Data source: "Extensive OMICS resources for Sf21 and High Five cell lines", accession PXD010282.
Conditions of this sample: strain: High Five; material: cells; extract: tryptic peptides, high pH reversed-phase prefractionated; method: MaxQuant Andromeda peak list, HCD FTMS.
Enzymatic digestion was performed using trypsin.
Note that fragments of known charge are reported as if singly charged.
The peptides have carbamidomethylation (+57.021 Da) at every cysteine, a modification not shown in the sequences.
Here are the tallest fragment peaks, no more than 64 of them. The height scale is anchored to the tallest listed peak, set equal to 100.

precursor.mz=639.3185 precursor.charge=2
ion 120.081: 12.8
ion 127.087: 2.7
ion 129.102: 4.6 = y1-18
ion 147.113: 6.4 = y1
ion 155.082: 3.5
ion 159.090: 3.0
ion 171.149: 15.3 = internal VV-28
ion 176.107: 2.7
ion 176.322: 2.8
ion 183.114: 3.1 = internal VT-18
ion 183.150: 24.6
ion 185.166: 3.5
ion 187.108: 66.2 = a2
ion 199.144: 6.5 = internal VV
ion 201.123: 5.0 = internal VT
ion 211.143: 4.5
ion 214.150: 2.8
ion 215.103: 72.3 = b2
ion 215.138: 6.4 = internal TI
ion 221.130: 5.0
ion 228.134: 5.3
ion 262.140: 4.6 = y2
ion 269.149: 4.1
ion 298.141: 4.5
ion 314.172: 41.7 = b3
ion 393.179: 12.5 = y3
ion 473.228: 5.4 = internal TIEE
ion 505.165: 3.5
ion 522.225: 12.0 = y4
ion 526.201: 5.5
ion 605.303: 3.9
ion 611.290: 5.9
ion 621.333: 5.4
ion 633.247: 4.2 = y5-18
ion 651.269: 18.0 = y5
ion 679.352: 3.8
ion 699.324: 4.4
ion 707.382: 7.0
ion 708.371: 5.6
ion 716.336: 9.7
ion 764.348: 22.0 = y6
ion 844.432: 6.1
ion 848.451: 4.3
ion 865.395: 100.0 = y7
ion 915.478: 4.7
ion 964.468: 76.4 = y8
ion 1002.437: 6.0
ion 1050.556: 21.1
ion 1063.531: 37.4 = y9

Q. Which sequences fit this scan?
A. DVVVTIEEMDK
Chance of being right: 99%

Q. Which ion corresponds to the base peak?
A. m/z 865.395 is y7: the last 7 residues (TIEEMDK), charge 1+.

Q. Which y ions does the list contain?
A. y1, y2, y3, y4, y5, y6, y7, y8 and y9.

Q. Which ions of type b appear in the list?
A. b2 and b3.